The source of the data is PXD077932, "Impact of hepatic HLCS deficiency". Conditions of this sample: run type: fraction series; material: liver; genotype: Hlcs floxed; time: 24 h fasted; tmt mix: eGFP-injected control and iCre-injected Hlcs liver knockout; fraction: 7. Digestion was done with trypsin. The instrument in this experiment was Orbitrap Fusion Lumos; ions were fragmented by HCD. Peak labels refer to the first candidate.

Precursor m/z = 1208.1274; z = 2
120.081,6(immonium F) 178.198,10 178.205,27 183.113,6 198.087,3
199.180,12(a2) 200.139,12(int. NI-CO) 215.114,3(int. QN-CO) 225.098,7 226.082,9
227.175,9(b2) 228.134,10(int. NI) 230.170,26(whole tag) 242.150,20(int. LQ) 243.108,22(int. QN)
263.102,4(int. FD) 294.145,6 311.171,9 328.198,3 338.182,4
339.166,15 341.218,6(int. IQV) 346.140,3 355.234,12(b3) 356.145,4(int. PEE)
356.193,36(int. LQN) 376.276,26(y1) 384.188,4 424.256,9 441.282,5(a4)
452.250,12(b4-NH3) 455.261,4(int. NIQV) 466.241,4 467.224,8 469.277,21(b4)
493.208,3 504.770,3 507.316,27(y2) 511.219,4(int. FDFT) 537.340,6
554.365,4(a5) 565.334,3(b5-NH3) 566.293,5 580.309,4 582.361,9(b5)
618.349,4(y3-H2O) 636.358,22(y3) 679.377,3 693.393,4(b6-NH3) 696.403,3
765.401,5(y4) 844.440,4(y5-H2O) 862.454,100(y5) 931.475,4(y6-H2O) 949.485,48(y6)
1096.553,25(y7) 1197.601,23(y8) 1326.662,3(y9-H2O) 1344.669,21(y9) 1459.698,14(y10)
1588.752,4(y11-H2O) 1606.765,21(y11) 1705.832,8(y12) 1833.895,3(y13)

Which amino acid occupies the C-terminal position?
K (lysine).

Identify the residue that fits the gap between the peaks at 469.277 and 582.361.
The gap equals 113.084 and corresponds to leucine or isoleucine (L/I), which has a residue mass of 113.084.

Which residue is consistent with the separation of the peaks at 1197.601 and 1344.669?
They sit 147.068 apart, and that matches phenylalanine (F) (residue mass 147.068).

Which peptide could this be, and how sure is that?
ILQNIQVFDFTFSPEEMK[+229.1629]
Match confidence: confident
Other candidates: none close

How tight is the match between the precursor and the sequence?
m/z (calc) = 1208.1270; error = +0.3 ppm.